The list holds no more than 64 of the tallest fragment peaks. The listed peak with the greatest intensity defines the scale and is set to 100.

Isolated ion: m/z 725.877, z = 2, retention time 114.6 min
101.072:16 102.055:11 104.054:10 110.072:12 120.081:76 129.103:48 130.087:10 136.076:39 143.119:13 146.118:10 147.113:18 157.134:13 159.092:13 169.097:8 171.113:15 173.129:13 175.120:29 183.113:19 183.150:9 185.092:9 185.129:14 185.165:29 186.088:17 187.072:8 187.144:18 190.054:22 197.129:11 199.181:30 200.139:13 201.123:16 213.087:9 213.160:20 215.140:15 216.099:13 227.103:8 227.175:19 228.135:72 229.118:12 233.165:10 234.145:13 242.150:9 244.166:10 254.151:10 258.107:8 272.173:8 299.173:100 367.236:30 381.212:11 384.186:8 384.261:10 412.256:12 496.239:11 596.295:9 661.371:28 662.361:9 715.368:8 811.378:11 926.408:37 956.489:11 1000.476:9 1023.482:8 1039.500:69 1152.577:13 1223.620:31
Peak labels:
| m/z | ion |
|---|---|
| 147.11 | y1 +K |
| 234.15 | y2 +S |
| 381.21 | y3 +F |
| 496.24 | y4 +D |
| 811.38 | y7 +DSL |
| 926.41 | y8 +D |
| 1039.50 | y9 +L |
| 1152.58 | y10 +I |
| 1223.62 | y11 +A |
| 228.14 | b2 +IN |
| 299.17 | b3 +A |
| 412.26 | b4 +I |
| 129.10 | y1-H2O |
| 130.09 | y1-NH3 |
| 200.14 | a2 |
| 384.26 | a4 |
| 157.13 | int. AI-CO |
| 173.13 | int. SL-CO |
| 183.11 | int. SL-H2O |
| 185.13 | int. AI |
| 186.09 | int. NA |
| 199.18 | int. IL-CO |
| 201.12 | int. SL |
| 227.18 | int. IL |
| 229.12 | int. LD |
| 120.08 | imm. F |
Top hit: INAILDDSLDFSK (very strong)
Formula: C64H103N15O23; Calculated mass: 1449.7351 Da; Explained intensity: 58%; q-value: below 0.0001; Taxon: Mus musculus

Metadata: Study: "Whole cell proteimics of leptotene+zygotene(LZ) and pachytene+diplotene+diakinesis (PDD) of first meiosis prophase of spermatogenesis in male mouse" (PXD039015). The sample under study is from Mus musculus. Enzymatic digestion was performed using trypsin. The peptide ions were fragmented by HCD; the mass spectrometer was Q Exactive Plus.